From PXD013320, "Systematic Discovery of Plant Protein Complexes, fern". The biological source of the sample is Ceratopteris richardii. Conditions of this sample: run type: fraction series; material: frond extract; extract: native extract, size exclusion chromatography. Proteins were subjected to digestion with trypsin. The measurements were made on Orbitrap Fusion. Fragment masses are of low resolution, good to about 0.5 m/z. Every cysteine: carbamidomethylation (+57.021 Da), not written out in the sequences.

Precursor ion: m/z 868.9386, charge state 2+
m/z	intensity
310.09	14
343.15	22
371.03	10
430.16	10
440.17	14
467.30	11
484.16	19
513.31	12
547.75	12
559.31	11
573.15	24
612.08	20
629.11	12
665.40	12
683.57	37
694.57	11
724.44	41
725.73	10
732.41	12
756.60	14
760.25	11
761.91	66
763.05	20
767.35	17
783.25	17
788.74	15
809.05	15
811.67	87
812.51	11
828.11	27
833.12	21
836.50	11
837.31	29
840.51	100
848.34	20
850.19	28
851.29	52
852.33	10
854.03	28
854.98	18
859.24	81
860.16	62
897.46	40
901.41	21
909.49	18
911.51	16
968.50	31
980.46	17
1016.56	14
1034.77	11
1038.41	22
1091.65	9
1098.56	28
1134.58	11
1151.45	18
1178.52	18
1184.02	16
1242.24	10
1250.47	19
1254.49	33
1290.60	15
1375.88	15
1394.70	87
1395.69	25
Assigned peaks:
y5 559.31
y8 +PPS 840.51
y9 +A 911.51
y10 +G 968.50
y14 1394.70
y15(2+) +K 761.91
y16(2+) +V 811.67
b3 +DVK 343.15
b4 +P 440.17
b9 897.46
b11 +PP 1091.65
b12 +S 1178.52
y14 M+1 1395.69
Leading candidate: DVKPAEEGAPPSPVESK
Posterior probability: 0.99
Alternative assignments: n/a
Mods: none
Formula: C75H121N19O28
Error: -0.1 ppm
Source protein: Uncharacterized protein (KP509_37G062800, A0A8T2Q9P0)
Residues: 143-159
Organism: Ceratopteris richardii
Stretches of unproven order: A5-E7, P13-K17